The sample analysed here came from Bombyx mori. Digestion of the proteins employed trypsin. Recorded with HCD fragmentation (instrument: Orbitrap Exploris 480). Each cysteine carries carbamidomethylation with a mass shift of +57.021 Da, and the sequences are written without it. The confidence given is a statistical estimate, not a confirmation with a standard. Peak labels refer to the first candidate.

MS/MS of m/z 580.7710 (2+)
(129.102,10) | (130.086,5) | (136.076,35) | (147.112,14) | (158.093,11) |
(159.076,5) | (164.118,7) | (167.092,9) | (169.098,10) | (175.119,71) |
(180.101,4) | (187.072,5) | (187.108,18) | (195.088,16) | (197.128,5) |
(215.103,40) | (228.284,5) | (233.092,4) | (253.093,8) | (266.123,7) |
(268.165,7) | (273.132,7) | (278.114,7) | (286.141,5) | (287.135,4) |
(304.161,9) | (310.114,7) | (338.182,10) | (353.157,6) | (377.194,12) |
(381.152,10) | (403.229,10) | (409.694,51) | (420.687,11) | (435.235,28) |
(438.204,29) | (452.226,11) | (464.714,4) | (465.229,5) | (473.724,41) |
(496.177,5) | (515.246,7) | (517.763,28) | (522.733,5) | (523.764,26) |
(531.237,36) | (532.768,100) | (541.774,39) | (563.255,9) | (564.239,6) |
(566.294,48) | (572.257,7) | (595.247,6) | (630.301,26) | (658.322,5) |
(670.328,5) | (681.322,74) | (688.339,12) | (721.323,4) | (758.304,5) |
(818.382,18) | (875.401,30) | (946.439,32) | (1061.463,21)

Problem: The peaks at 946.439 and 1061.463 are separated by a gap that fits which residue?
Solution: A residue mass of 115.027, that of aspartate (D), matches the observed gap of 115.024.

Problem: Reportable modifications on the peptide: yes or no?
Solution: No, none to report.

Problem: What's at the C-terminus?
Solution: R = arginine.

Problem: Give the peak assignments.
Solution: y1 175.119, y2 304.161, y3 403.229, y4 566.294, y5 681.322, y6 818.382, y6 2+ 409.694, y7 875.401, y7 2+ 438.204, y8 946.439, y8 2+ 473.724, y9 1061.463, y9 2+ 531.237, b2 215.103, b3 286.141, b6 595.247, b7 758.304, y1-NH3 158.093, y2-NH3 287.135, y8-H2O 2+ 464.714, a2 187.108, parent-NH3 2+ 572.257, DA-CO internal 159.076, GH-CO internal 167.092, DA internal 187.072, GH internal 195.088, HD internal 253.093, AGH internal 266.123, GHD internal 310.114, DAGH internal 381.152, immonium Y 136.076

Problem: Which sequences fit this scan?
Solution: VDAGHDYVER
Match probability: 99%
Also possible: -

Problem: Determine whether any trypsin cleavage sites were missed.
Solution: The peptide contains none.

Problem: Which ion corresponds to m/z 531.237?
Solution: m/z 531.237 is identified as y9 2+, representing the last 9 residues (DAGHDYVER), charge 2+.

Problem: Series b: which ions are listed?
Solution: b2, b3, b6 and b7.

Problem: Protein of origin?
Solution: Cuticle protein (101739502, A0A8R1WKA5), residues 346 to 355.